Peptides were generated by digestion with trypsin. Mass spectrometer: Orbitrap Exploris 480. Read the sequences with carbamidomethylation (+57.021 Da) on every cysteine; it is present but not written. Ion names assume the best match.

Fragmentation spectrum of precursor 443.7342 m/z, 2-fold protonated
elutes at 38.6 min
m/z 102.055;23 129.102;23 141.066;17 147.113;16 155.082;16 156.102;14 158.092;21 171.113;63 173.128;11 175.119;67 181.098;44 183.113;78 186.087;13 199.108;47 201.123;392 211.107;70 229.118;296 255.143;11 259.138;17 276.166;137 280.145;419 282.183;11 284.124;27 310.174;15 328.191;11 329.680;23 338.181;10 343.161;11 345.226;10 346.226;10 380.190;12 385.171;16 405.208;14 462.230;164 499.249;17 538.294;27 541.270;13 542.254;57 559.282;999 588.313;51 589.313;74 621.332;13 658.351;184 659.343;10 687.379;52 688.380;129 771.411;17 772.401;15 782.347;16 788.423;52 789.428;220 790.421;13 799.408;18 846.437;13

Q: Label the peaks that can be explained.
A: 175.119 -> y1 +R | 276.166 -> y2 +T | 405.208 -> y3 +E | 462.230 -> y4 +G | 559.282 -> y5 +P | 280.145 -> y5²⁺ | 658.351 -> y6 +V | 329.680 -> y6²⁺ | 229.118 -> b2 +EV | 158.092 -> y1-NH3 | 259.138 -> y2-NH3 | 541.270 -> y5-H2O | 542.254 -> y5-NH3 | 211.107 -> b2-H2O | 310.174 -> b3-H2O | 102.055 -> a1 | 201.123 -> a2 | 155.082 -> internal PG | 284.124 -> internal PGE | 385.171 -> internal PGET

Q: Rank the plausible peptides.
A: EVVPGETR
Posterior probability: 0.99
Other candidates: nothing close